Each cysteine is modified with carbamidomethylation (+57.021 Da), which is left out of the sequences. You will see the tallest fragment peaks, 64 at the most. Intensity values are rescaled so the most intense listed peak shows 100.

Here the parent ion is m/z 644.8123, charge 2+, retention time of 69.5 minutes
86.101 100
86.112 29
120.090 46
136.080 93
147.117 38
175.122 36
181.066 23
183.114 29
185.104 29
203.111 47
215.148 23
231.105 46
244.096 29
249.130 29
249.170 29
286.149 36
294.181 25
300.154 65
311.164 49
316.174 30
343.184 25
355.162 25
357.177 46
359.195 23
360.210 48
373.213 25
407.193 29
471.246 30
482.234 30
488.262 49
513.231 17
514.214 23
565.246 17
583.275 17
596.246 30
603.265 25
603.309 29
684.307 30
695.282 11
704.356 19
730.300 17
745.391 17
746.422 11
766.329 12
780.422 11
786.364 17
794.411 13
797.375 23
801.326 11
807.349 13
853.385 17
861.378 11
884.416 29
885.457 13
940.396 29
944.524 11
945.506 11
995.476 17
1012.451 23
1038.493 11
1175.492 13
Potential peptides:
#1 IYQSLSDMGFK [90%]
Modified residues: none | Error: -5.3 ppm | Explained intensity: 13% | Bonds covered: 7 of 10 | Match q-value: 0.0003 | Precursor neutral mass: 1287.610 Da
Assignments: y1 = 147.117, y2 = 294.181, y4 = 482.234, y6 = 684.307, y7 = 797.375, y8 = 884.416, y9 = 1012.451, b9 = 995.476

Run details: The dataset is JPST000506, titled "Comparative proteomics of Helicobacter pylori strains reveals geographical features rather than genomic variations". Proteolytic enzyme: trypsin.